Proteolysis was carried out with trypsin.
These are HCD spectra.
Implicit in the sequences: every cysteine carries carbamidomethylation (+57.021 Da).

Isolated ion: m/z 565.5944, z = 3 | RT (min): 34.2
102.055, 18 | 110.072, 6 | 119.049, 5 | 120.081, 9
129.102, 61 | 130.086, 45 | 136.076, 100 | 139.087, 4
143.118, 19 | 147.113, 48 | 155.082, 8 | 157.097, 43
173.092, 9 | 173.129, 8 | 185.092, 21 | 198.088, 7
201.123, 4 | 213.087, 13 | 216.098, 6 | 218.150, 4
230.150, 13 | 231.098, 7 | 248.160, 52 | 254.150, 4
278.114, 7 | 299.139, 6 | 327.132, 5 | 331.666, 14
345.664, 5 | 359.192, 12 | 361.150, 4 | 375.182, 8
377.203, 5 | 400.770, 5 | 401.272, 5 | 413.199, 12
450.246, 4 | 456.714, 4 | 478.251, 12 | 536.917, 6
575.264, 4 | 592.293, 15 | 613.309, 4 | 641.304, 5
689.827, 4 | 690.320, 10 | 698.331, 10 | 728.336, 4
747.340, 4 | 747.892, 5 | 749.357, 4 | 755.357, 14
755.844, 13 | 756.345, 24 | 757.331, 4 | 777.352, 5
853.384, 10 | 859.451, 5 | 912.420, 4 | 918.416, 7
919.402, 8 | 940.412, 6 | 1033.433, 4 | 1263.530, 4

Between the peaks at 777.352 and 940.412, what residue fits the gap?
A residue mass of 163.063, that of tyrosine (Y), matches the observed gap of 163.060.

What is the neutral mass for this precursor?
Subtract 1.00728 from the m/z and multiply the result by 3: 1693.761 Da.

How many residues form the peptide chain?
Peptide length = 14 residues.

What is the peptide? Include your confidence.
SPDGRTYYYNTETK
Posterior probability: 99%

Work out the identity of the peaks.
  147.113 y1
  248.160 y2
  377.203 y3
  478.251 y4
  592.293 y5
  755.357 y6
  918.416 y7
  698.331 y11++
  755.844 y12++
  185.092 b2
  777.352 b7
  940.412 b8
  129.102 y1-H2O
  130.086 y1-NH3
  230.150 y2-H2O
  359.192 y3-H2O
  575.264 y5-NH3
  157.097 a2
  749.357 a7
  912.420 a8
  198.088 internal-NT-H2O
  213.087 internal-PD
  216.098 internal-NT
  231.098 internal-TE
  278.114 internal-YN
  299.139 internal-YY-CO
  327.132 internal-YY
  690.320 internal-PDGRTY
  102.055 Imm-E
  136.076 Imm-Y

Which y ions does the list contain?
y1, y2, y3, y4, y5, y6, y7, y11 and y12.

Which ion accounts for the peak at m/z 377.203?
mz=377.203; ion=y3; description=the last 3 residues (ETK), charge 1+